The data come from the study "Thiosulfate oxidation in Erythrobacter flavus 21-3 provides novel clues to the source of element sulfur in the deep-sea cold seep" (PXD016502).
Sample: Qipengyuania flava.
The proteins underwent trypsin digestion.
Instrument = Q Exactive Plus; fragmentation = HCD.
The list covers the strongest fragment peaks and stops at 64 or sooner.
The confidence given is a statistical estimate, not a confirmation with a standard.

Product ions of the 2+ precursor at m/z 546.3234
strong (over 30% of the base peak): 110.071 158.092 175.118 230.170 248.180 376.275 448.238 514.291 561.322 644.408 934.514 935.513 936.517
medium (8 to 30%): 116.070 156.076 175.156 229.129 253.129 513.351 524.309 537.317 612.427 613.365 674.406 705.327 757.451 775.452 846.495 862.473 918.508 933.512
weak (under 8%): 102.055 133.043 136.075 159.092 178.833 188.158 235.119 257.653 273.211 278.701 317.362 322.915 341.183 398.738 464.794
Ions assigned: 175.118 is y(1), 644.408 is y(6), 448.238 is b(1), 561.322 is b(2), 674.406 is b(3), 775.452 is b(4), 846.495 is b(5), 158.092 is y(1)-NH3, 229.129 is y(2)-NH3, 257.653 is y(5)-NH3++, 537.317 is prec-H2O++, 159.092 is imm W, 230.170 is intact tag
Suggested sequence: [+229.1629]-W[+31.9898]LITAAR
Match confidence: probable
Mods: a TMT 6/10/11-plex tag on the N-terminus and dioxidation on W1
Error: -1.4 ppm
Matched intensity: 46%
Backbone bonds with an ion: 6 of 6
From protein: Small ribosomal subunit protein uS7 (rpsG, A0A222EY10)
Protein positions: 103-109
Organism: Qipengyuania flava
Measured neutral mass: 1090.632 Da